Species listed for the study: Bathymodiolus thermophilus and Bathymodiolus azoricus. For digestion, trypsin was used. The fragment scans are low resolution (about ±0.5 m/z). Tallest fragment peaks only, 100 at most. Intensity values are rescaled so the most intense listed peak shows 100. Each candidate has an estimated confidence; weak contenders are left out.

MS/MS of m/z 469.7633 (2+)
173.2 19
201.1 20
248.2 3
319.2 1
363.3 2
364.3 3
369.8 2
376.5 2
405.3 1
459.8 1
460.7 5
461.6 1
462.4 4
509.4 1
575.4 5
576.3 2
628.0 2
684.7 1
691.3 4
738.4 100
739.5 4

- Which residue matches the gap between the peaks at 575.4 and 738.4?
  Measured gap 163.0 versus residue mass 163.1: a match to tyrosine (Y).

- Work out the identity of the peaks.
  y2 at 248.2, y4 at 462.4, y5 at 575.4, y6 at 738.4, b2 at 201.1, b3 at 364.3, b6 at 691.3, a2 at 173.2, p-H2O++ at 460.7, y6 iso1 at 739.5

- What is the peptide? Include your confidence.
  TVYIVDTK
Estimated confidence: 99%

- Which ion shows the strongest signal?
  The annotation at m/z 738.4 is y6, which stands for the last 6 residues (YIVDTK), charge 1+.